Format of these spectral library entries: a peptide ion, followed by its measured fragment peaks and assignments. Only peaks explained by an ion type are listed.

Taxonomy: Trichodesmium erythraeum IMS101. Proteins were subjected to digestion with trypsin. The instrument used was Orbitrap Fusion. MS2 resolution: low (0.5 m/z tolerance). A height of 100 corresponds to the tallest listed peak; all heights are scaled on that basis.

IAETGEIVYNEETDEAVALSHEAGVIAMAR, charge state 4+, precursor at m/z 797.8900
1054.5; 100 y10
1141.5; 99 y11
601.3; 82 b6
136.1; 75 immonium Y
788.4; 62 y8
917.6; 57 y9
561.3; 56 y5
1142.5; 55 y11 isotope
1325.7; 53 y13
448.2; 51 y4
714.3; 48 b7
583.2; 47 b6-H2O
1254.6; 44 y12
813.4; 42 b8
770.4; 39 y8-H2O
717.3; 38 y7
918.5; 38 y9 isotope
1255.6; 38 y12 isotope
920.9; 38 y18²⁺
1326.7; 37 y13 isotope
985.4; 36 y19²⁺
185.1; 35 b2
789.4; 35 y8 isotope
748.4; 31 y15²⁺
377.2; 29 y3
602.3; 29 b6 isotope
How sure: 0.99

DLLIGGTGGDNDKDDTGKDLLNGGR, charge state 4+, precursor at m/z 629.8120
201.1; 100 a2
516.3; 93 y5
229.1; 82 b2
744.4; 79 y7
342.2; 57 b3
688.3; 38 y21³⁺
924.4; 35 y18²⁺
403.2; 34 y4
1031.4; 31 y21²⁺
745.4; 25 y7 isotope
175.1; 20 y1
752.3; 17 y14²⁺
515.8; 17 y10²⁺
809.3; 15 y15²⁺
517.3; 14 y5 isotope
895.3; 14 y17²⁺
How sure: 0.99

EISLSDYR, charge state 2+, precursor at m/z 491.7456
338.2; 100 y2
740.3; 52 y6
215.1; 46 a2
540.2; 43 y4
741.3; 30 y6 isotope
175.1; 13 y1
453.2; 10 y3
541.3; 10 y4 isotope
653.3; 9 y5
312.2; 7 b3-H2O
225.0; 6 b2-H2O
136.1; 6 immonium Y
722.3; 6 y6-H2O
523.2; 4 y4-NH3
157.1; 4 y1-H2O
454.2; 3 y3 isotope
How sure: 0.99

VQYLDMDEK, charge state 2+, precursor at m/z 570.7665
601.3; 100 b5-H2O
913.3; 68 y7
637.2; 52 y5
276.1; 46 y2
750.3; 42 y6
522.2; 39 y4
228.2; 38 b2
391.1; 31 y3 or b3
504.3; 31 b4
211.1; 30 b2-NH3
914.4; 30 y7 isotope
638.2; 26 y5 isotope
258.1; 26 y2-H2O
1024.3; 19 y8-NH3
136.1; 17 immonium Y
751.3; 14 y6 isotope
523.2; 13 y4 isotope
147.1; 12 y1
1025.3; 11 y8-NH3 isotope
373.2; 9 b3-H2O or y3-H2O
505.2; 9 b4 isotope
How sure: 0.99

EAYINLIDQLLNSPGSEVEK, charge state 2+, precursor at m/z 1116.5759
745.3; 100 y7
832.4; 44 y8
746.3; 41 y7 isotope
1059.4; 33 y10
686.3; 31 b6-H2O
201.1; 30 b2
136.1; 29 immonium Y
591.3; 29 y5 or b5
833.4; 27 y8 isotope
946.4; 27 y9
574.2; 25 b5-NH3 or y5-NH3
364.2; 23 b3
1016.5; 22 y18²⁺
459.2; 19 b4-H2O
630.3; 16 y6-H2O
704.3; 16 b6
1173.5; 15 b10
1415.6; 14 y13
1416.6; 14 y13 isotope
1172.5; 13 y11
How sure: 0.95